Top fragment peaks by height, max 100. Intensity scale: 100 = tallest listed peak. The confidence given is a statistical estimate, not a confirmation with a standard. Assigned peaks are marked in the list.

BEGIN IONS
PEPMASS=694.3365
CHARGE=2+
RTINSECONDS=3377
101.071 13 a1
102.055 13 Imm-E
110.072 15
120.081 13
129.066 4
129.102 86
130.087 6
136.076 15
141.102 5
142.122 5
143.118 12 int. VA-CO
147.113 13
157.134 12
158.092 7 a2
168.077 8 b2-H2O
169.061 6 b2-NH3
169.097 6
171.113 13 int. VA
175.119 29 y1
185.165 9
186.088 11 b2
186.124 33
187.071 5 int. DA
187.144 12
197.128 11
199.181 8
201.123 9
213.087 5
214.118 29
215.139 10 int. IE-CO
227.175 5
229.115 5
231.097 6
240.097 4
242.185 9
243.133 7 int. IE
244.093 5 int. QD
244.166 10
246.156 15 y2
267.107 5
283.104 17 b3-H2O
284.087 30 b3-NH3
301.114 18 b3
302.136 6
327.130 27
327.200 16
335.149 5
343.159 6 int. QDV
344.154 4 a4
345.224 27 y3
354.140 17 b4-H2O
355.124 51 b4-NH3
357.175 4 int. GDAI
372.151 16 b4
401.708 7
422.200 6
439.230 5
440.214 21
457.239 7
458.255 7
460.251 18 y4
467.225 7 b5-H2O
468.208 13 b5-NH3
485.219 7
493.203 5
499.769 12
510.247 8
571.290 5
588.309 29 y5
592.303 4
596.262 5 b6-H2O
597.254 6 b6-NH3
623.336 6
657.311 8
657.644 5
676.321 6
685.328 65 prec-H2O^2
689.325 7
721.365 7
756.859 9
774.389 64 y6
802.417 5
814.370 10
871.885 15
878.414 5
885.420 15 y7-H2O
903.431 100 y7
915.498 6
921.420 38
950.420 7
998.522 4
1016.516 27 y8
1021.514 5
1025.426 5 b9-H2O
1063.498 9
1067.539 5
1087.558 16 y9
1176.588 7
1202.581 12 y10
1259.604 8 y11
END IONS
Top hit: QGDAIEWQDVAR, 0.99
PTMs: none; Elemental formula: C59H90N18O21; Theoretical neutral mass: 1386.6528 Da; Share of listed intensity explained: 53%; Cleavages seen: 11 of 11; Neutral mass: 1386.658 Da; Residues the ladder does not order: none

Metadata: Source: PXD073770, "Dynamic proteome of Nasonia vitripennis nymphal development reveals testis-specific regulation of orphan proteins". Sample source (organism): Nasonia vitripennis. For digestion, trypsin was used. The mass spectrometer was Q Exactive HF.